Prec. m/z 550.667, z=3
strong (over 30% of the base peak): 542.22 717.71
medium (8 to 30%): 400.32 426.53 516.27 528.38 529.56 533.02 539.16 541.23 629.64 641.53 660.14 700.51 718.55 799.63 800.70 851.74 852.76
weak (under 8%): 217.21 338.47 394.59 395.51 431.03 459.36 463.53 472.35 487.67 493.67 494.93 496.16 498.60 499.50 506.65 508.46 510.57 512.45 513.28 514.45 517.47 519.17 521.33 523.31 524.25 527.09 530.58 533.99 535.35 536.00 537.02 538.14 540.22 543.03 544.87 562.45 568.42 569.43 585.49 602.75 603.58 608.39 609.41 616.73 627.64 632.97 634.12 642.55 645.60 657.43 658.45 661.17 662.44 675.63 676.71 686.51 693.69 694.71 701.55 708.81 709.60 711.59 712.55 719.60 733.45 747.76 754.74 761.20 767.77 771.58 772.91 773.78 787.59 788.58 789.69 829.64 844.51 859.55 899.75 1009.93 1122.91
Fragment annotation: y4 = 400.32, y5 +K = 528.38, y6 +L = 641.53, y8 +PL = 851.74, y8++ = 426.53, y10++ +MV = 541.23, b5 = 569.43, b6 +M = 700.51, b7 +V = 799.63, y6 isotope = 642.55, b6 isotope = 701.55, b7 isotope = 800.70, y8 isotope = 852.76
Matches:
1. RVIEAMVPLLKPGAR, 99%
Modified residues: none; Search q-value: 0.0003

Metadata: Organism: Selaginella moellendorffii. Experimental condition: run type: fraction series; material: green tissue; extract: native protein extract, size exclusion chromatography; fraction: SEC fraction 26. Cleaved with trypsin. Data acquired on Orbitrap Fusion Lumos. Fragment tolerance: 0.5 m/z.